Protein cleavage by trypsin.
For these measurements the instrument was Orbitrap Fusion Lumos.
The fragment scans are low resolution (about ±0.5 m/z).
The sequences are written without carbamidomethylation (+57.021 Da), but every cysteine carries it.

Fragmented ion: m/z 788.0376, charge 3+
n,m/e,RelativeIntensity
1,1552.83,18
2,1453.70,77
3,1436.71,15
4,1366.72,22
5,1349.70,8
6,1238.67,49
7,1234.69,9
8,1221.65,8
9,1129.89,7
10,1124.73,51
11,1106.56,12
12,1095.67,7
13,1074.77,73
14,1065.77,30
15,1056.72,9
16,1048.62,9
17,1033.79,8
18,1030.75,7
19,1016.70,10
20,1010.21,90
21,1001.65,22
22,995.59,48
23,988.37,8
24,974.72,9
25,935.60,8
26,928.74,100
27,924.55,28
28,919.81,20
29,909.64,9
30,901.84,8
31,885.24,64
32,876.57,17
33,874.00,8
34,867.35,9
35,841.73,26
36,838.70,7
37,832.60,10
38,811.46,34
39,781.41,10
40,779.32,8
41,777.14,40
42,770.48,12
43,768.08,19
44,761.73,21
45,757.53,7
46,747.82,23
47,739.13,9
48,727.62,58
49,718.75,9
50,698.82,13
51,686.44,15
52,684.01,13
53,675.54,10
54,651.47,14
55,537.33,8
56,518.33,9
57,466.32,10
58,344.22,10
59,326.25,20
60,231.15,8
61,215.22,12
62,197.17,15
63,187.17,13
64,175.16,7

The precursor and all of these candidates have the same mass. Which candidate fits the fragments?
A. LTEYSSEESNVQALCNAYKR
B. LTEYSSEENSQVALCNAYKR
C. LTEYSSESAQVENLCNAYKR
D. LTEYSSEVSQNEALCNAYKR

The answer is D.

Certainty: very high, 99%
Matched peaks: 175.16 is y1, 187.17 is a2, 197.17 is b2-H2O, 215.22 is b2, 326.25 is b3-H2O or y5++, 344.22 is b3, 466.32 is y3, 518.33 is y13+++, 537.33 is y4, 651.47 is y5, 675.54 is b12-H2O++ or y11-NH3++, 684.01 is y11++, 727.62 is y12++, 777.14 is y13++, 811.46 is y6, 832.60 is y14-H2O++, 841.73 is y14++, 885.24 is y15++, 909.64 is b8, 924.55 is y7, 928.74 is y16++, 995.59 is y8, 1010.21 is y17++, 1030.75 is b18++, 1065.77 is y18-H2O++, 1074.77 is y18++, 1106.56 is b10-H2O or y9-H2O, 1124.73 is y9, 1238.67 is y10 or b11, 1366.72 is y11, 1436.71 is y12-NH3, 1453.70 is y12, 1552.83 is y13